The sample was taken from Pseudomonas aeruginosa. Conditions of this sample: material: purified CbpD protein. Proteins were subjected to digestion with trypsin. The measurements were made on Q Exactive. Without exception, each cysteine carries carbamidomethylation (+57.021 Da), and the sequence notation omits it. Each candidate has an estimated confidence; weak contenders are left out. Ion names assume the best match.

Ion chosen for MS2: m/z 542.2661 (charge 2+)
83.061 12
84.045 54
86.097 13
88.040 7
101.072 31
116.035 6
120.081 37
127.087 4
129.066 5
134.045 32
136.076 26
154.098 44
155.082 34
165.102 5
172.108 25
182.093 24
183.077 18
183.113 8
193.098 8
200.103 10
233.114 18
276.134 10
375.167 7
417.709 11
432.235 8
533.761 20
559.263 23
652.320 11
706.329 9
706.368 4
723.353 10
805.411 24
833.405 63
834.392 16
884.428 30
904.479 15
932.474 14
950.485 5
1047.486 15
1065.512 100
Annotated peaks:
134.045	y1
233.114	y2
884.428	y7
200.103	b2
723.353	b6
950.485	b8
116.035	y1-18
182.093	b2-18
183.077	b2-17
559.263	b5-17
706.329	b6-17
833.405	b7-18
834.392	b7-17
932.474	b8-18
101.072	a1
172.108	a2
129.066	internal AG
276.134	internal FQ
432.235	internal RFQ
84.045	Q-17 immonium
88.040	D immonium
120.081	F immonium
136.076	Y immonium
Putative peptide: QAGYRFQVD
Confidence: 0.99
Monoisotopic mass: 1082.5145 Da | Intensity explained: 59% | Cleavages seen: 4 of 8 | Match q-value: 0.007 | Protein: Chitin-binding protein CbpD (cbpD, Q9I589) | Location: 305-313 | Neutral mass: 1082.518 Da | Cleavage: one end was not made by the enzyme